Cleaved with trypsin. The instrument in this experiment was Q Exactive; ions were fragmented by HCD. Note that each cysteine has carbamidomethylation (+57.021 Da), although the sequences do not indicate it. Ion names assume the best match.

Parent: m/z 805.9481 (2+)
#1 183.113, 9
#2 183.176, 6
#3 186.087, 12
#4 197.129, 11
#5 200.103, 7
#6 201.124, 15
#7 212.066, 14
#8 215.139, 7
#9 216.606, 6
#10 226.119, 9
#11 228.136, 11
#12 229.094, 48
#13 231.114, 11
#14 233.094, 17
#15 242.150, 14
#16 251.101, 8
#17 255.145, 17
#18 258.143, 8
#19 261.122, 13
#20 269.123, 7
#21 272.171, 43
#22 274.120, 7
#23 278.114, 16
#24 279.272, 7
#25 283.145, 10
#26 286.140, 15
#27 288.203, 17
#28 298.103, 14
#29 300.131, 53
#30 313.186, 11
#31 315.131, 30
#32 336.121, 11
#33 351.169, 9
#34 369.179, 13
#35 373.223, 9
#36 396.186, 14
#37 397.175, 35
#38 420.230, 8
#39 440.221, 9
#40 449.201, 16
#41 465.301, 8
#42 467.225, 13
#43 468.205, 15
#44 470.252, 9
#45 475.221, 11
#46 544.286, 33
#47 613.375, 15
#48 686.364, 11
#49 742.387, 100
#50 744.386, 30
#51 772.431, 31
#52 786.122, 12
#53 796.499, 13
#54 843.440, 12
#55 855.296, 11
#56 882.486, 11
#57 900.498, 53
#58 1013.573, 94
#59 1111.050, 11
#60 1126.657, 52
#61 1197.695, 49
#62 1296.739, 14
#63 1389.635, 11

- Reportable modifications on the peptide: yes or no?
  No, none.

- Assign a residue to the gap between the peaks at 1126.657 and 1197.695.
  Difference 71.038, in line with alanine (A) (residue mass 71.037).

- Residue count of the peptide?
  15 residues in total.

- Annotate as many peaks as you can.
  272.171 y2 +PR, 373.223 y3 +T, 772.431 y7, 900.498 y8 +Q, 1013.573 y9 +L, 1126.657 y10 +I, 1197.695 y11 +A, 186.087 b2 +QG, 315.131 b3 +E, 255.145 y2-NH3, 882.486 y8-H2O, 298.103 b3-NH3, 396.186 b4-H2O, 397.175 b4-NH3, 467.225 b5-H2O, 468.205 b5-NH3, 197.129 LT-H2O internal, 215.139 LT internal, 242.150 LQ internal, 286.140 GEV internal

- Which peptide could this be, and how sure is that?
  QGEVAILQTQGLTPR
Conf.: 99%

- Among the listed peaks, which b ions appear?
  b2 and b3.

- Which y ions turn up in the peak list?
  y2, y3, y7, y8, y9, y10 and y11.